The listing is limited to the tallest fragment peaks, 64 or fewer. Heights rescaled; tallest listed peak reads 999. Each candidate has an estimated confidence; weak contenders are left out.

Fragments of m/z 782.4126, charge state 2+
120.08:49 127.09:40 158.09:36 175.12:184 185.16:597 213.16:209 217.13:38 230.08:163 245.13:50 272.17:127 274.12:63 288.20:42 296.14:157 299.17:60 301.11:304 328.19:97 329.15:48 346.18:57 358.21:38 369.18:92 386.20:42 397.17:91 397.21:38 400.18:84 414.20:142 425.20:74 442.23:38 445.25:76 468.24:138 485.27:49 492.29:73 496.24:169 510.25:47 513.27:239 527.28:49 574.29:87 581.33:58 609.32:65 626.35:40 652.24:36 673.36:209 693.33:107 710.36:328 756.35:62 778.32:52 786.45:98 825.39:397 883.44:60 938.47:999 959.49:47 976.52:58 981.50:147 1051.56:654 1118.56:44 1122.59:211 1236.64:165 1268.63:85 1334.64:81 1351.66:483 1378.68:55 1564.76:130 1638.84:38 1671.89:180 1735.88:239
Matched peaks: 175.12 [y1]; 288.20 [y2]; 492.29 [y4]; 710.36 [y5]; 825.39 [y6]; 938.47 [y7]; 1051.56 [y8]; 1122.59 [y9]; 1236.64 [y10]; 1351.66 [y11]; 213.16 [b2]; 328.19 [b3]; 442.23 [b4]; 513.27 [b5]; 626.35 [b6]; 158.09 [y1-NH3]; 693.33 [y5-NH3]; 1334.64 [y11-NH3]; 425.20 [b4-NH3]; 496.24 [b5-NH3]; 609.32 [b6-NH3]; 185.16 [a2]; 485.27 [a5]; 230.08 [DN internal]; 299.17 [NAI internal]; 301.11 [DNA internal]; 329.15 [VDN internal]; 400.18 [VDNA internal]; 414.20 [DNAI internal]; 120.08 [Imm-F]
Proposed peptides:
1) LVDNAILDW[+31.9898]GFIR	0.90
Chemical formula: C72H110N18O21; Error: +0.9 ppm; Observed mass: 1562.811 Da; Stretches of unproven order: L1-V2, G10-F11

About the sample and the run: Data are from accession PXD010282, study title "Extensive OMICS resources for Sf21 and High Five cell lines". Species in the dataset: Spodoptera frugiperda and Trichoplusia ni. Proteolysis: trypsin. Multiply charged fragments may be listed at their singly charged m/z, since the data were charge-deconvoluted.